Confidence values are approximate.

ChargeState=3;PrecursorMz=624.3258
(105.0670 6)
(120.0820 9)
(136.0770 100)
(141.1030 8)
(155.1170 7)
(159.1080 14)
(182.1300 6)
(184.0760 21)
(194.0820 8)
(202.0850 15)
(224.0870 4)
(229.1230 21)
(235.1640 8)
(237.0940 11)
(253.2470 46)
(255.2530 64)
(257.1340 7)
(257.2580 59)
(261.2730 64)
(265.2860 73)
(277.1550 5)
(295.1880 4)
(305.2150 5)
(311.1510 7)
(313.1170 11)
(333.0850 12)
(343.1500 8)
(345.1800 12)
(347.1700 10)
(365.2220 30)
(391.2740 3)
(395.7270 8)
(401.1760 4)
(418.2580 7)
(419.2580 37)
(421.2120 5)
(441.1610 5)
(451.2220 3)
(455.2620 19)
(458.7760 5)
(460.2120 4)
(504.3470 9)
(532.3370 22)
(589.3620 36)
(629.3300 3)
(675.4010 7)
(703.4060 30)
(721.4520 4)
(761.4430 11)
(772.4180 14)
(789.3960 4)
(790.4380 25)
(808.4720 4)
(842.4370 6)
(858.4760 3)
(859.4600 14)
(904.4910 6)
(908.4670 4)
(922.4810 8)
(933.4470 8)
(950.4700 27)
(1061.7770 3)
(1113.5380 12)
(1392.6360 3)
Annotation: 136.0770: imm. Y, 419.2580: b1, 589.3620: b3, 703.4060: b4, 950.4700: b6, 790.4380: b5, 532.3370: b2, 1113.5380: b7, 504.3470: a2, 933.4470: b6-NH3, 305.2150: intact tag
Call: (tmtpro)-NLGNSC(cam)YLNSVVQV (99%)
Modifications: a TMTpro tag on the N-terminus and carbamidomethylation on C6; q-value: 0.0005; From protein: Ubiquitin carboxyl-terminal hydrolase (Usp5, A0A8C2QCW6); Residues: 330-343; Species: Cricetulus griseus; Measured neutral mass: 1869.956 Da; Termini: one end was not made by the enzyme; Residues whose order the peaks leave open: L8-V14

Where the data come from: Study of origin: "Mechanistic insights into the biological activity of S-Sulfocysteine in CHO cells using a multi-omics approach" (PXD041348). Sample from Cricetulus griseus. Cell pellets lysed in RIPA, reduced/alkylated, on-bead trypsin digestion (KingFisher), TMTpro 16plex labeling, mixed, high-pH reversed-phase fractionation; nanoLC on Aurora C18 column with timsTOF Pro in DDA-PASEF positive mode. The digesting enzyme was trypsin. Mass spectrometer used: timsTOF Pro.